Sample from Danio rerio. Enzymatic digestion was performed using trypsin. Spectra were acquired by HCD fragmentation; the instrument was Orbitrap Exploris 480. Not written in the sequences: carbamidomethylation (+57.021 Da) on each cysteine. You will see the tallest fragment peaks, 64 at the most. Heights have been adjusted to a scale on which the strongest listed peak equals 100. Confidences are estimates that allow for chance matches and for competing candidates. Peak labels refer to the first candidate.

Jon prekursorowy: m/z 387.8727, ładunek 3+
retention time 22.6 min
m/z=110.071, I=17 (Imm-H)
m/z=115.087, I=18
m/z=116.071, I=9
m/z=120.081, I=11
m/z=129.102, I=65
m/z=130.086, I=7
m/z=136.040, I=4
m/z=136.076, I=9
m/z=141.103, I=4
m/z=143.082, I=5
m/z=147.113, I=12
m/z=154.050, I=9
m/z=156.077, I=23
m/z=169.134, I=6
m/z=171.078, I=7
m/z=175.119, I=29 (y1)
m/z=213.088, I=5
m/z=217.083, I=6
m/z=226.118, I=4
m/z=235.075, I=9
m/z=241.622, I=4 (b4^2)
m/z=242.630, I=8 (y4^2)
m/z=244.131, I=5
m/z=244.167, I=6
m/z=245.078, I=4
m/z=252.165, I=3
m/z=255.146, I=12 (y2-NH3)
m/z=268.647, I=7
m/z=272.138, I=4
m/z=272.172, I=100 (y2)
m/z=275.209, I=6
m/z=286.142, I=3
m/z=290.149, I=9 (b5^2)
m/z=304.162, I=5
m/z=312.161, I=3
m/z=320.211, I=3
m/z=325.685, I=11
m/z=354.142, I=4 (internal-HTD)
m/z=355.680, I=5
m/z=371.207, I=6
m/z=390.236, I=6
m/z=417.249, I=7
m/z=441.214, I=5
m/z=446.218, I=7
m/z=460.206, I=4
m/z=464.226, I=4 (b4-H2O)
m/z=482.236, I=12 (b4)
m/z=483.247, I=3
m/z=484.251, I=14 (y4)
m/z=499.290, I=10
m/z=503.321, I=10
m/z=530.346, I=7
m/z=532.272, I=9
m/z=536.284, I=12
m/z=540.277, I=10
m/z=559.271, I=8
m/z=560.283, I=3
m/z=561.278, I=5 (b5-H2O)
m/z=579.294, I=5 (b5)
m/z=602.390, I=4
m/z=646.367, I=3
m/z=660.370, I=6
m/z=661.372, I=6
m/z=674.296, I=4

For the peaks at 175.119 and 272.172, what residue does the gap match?
The peaks are 97.053 apart, matching proline (P) with residue mass 97.053.

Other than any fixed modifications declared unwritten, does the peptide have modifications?
No.

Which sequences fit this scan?
KHTDPVPDPR [98%]

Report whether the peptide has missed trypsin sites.
1 skipped, after K1.

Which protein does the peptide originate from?
Calcium-transporting ATPase (si:dkey-28b4.8, F1Q7N8), residues 189 to 198 (other genes whose proteins hold it: 3).

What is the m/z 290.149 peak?
m/z 290.149: b5^2, the first 5 residues (KHTDP), charge 2+.

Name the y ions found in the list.
y1, y2 and y4.